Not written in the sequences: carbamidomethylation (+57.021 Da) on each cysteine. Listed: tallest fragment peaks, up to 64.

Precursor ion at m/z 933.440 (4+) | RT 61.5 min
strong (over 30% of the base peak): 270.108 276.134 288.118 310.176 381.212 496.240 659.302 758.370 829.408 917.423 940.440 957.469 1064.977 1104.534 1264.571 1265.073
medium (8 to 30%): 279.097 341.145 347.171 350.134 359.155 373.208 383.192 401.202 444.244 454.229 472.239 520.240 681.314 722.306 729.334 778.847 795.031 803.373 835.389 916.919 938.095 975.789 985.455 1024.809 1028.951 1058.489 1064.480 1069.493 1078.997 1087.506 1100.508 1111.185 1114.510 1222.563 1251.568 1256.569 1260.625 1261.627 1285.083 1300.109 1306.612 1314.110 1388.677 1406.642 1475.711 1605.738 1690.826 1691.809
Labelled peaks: b3-H2O 270.108, internal-FQ 276.134, internal-YD 279.097, b3 288.118, y2 310.176, internal-FQA 347.171, internal-YDA 350.134, a4 373.208, y3 381.212, b4-H2O 383.192, b4 401.202, a5 444.244, b5-H2O 454.229, b5 472.239, y4 496.240, y5 659.302, y6 758.370, y7 829.408, y8-NH3 940.440, y8 957.469, b18²⁺ 985.455, b20²⁺ 1064.480, b20²⁺ iso1 1064.977, y9-NH3 1087.506, y9 1104.534, y24²⁺ 1256.569, y11 1260.625, y11 iso1 1261.627, b26²⁺ 1264.571, b26²⁺ iso1 1265.073, y25²⁺ 1285.083, b27²⁺ 1314.110, y13 1388.677, y14 1475.711
Best candidate: GTEIASTFLNQGADIIYHASGASGAGVFQAVYDAYK + a calcium ion in place of two protons (+37.947 Da) (site open)
Probability correct: 90%
Organism: Coprothermobacter proteolyticus
Precursor neutral mass: 3729.731 Da

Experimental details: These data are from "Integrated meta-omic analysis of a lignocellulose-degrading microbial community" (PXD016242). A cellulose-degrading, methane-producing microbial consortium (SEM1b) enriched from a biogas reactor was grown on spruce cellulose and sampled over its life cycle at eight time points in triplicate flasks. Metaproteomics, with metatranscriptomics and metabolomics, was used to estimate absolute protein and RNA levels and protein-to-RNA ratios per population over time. The sample: organism: SEM1b microbial consortium (Ruminiclostridium thermocellum, Coprothermobacter proteolyticus, Methanothermobacter thermautotrophicus and others); material: cells from culture; medium: spruce cellulose medium; time: 13 h. Proteins were proteolysed with trypsin. MS/MS on Q Exactive, fragmentation by HCD.